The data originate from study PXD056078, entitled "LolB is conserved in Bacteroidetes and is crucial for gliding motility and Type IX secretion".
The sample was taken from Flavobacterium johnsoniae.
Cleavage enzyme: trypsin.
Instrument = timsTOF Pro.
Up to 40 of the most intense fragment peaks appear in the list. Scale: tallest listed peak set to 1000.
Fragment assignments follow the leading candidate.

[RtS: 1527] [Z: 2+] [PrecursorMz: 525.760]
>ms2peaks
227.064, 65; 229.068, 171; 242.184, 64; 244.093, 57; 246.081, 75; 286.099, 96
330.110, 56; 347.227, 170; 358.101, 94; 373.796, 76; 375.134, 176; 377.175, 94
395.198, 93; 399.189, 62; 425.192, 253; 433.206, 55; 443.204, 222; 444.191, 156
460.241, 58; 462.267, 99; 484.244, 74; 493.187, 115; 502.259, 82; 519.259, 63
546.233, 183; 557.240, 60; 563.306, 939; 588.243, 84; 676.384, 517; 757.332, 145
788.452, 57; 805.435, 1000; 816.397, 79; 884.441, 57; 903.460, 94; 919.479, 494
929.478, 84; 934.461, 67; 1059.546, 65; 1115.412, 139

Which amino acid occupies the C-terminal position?
Lysine, K.

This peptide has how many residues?
A total of 9 residues.

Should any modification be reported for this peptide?
Negative.

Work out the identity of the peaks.
347.227 (y3); 563.306 (y5); 676.384 (y6); 805.435 (y7); 919.479 (y8); 460.241 (y8++); 375.134 (b3); 229.068 (b2-NH3); 358.101 (b3-NH3); 244.093 (int NE)

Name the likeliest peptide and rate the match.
{"MNEITDSLK": 0.99}

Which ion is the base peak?
Assignment for m/z 805.435: y7, i.e. the last 7 residues (EITDSLK), charge 1+.

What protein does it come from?
precorrin-2 dehydrogenase (Fjoh_1506, A5FJT8), residues 182 to 190.

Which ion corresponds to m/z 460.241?
The peak at m/z 460.241 is y8++: the last 8 residues (NEITDSLK), charge 2+.